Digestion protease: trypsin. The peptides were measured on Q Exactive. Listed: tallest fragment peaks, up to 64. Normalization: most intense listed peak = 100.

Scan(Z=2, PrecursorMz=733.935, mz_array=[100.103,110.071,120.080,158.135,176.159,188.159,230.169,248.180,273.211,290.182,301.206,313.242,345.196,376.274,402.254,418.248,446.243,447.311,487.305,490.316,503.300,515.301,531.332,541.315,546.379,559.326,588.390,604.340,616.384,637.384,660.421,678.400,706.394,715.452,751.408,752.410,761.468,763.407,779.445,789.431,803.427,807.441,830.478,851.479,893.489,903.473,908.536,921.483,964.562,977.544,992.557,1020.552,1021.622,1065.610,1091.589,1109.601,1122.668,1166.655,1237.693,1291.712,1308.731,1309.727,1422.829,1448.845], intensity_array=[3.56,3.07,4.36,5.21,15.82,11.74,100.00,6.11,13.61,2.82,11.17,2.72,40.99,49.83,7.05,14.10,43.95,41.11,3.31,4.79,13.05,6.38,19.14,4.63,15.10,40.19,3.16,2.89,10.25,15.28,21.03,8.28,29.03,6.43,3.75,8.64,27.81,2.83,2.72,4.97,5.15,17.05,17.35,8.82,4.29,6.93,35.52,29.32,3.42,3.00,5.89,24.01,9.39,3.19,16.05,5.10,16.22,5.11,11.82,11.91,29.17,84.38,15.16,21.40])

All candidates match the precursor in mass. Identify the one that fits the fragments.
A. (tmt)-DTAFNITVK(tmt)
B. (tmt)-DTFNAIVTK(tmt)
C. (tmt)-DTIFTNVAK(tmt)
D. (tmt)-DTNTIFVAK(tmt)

Selected: C, (tmt)-DTIFTNVAK(tmt).

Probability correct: 0.99
Fragment matches: {"imm F": 120.080, "whole tag": 230.169, "b(1)": 345.196, "y(1)": 376.274, "a(2)": 418.248, "b(2)": 446.243, "y(2)": 447.311, "a(3)": 531.332, "b(3)-H2O": 541.315, "y(3)": 546.379, "b(3)": 559.326, "y(4)": 660.421, "a(4)": 678.400, "b(4)": 706.394, "y(5)": 761.468, "a(5)": 779.445, "b(5)-H2O": 789.431, "b(5)": 807.441, "a(6)": 893.489, "b(6)-H2O": 903.473, "y(6)": 908.536, "b(6)": 921.483, "a(7)": 992.557, "b(7)": 1020.552, "y(7)": 1021.622, "b(8)": 1091.589, "y(8)": 1122.668}